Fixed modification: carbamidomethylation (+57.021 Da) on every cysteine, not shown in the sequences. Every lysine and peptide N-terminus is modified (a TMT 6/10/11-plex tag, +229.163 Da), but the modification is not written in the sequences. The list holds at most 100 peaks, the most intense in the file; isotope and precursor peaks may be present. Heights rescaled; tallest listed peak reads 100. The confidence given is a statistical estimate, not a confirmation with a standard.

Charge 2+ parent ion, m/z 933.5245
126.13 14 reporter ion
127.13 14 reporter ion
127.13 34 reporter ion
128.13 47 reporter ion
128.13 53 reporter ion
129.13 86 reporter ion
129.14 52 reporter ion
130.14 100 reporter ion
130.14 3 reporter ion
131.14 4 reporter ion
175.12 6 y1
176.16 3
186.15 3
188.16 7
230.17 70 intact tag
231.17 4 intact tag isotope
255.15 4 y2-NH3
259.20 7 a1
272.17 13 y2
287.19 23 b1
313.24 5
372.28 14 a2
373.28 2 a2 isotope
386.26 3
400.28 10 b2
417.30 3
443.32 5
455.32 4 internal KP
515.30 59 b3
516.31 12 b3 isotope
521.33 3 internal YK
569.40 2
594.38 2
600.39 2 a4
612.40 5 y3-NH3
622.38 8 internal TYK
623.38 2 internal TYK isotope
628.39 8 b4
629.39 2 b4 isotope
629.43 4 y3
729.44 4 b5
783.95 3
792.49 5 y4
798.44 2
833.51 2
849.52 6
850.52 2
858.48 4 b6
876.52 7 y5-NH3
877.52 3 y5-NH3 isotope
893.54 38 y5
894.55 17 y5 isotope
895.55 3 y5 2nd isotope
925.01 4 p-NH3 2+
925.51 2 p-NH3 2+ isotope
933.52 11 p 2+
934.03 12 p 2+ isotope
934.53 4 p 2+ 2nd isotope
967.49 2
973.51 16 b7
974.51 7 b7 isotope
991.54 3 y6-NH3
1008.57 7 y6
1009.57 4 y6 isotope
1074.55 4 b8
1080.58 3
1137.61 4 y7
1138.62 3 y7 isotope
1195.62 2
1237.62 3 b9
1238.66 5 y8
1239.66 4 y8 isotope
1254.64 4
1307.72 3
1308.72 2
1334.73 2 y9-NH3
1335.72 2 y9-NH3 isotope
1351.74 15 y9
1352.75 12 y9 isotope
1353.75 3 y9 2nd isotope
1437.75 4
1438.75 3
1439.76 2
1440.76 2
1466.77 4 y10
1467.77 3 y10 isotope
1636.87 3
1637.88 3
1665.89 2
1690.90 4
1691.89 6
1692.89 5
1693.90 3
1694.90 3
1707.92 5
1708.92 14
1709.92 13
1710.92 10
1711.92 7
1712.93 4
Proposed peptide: GLN(deam)LTEDTYKPR
ID confidence: confident
Close rivals: n/a
Modified residues: deamidation on N3 | Chemical formula: C77[13C]8H138N18[15N]2O26 | Mass error: +2.4 ppm | Explained intensity: 85% | Backbone bonds with an ion: 11 of 11 | Organism: Mus musculus | Order not shown by the fragments: none

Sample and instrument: Origin (species): Mus musculus. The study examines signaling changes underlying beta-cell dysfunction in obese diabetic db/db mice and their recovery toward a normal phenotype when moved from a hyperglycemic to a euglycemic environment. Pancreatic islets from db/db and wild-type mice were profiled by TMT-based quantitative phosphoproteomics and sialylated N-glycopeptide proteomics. Experimental condition: strain: C57BL/6J; material: pancreatic islets.